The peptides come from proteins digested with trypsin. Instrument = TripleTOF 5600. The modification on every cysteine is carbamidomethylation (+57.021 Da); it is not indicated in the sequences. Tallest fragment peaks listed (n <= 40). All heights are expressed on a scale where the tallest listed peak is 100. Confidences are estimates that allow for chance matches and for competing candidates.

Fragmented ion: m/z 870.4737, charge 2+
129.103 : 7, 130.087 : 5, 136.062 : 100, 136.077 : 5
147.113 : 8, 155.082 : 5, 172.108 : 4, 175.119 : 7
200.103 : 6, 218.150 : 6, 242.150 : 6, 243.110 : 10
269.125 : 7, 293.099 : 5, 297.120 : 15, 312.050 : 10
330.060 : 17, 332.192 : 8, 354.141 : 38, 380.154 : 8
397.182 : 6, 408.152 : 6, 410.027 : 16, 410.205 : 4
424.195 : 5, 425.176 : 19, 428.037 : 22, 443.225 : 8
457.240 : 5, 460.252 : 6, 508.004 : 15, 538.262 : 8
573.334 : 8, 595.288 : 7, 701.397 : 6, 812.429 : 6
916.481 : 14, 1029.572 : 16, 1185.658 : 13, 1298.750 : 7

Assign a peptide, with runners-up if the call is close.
{"QANGALGVLSQQLQNAK": "near certain, 99%"}

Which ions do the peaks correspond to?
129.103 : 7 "y1-H2O+", 130.087 : 5 "y1-NH3+", 136.062 : 100 "unassigned", 136.077 : 5 "unassigned"
147.113 : 8 "y1+", 155.082 : 5 "unassigned", 172.108 : 4 "a2+", 175.119 : 7 "unassigned"
200.103 : 6 "b2+", 218.150 : 6 "y2+", 242.150 : 6 "internal QL", 243.110 : 10 "internal QN"
269.125 : 7 "unassigned", 293.099 : 5 "unassigned", 297.120 : 15 "b3-NH3+", 312.050 : 10 "unassigned"
330.060 : 17 "unassigned", 332.192 : 8 "y3+", 354.141 : 38 "b4-NH3+", 380.154 : 8 "unassigned"
397.182 : 6 "unassigned", 408.152 : 6 "unassigned", 410.027 : 16 "unassigned", 410.205 : 4 "unassigned"
424.195 : 5 "b5-H2O+", 425.176 : 19 "b5-NH3+", 428.037 : 22 "unassigned", 443.225 : 8 "y4-NH3+"
457.240 : 5 "internal LSQQ", 460.252 : 6 "y4+", 508.004 : 15 "unassigned", 538.262 : 8 "b6-NH3+"
573.334 : 8 "y5+", 595.288 : 7 "b7-NH3+", 701.397 : 6 "y6+", 812.429 : 6 "y7-NH3+"
916.481 : 14 "y8+", 1029.572 : 16 "y9+", 1185.658 : 13 "y11+", 1298.750 : 7 "y12+"

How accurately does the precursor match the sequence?
From the calculated m/z, 870.4736, an error of +0.1 ppm follows.

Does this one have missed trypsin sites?
No missed cleavages.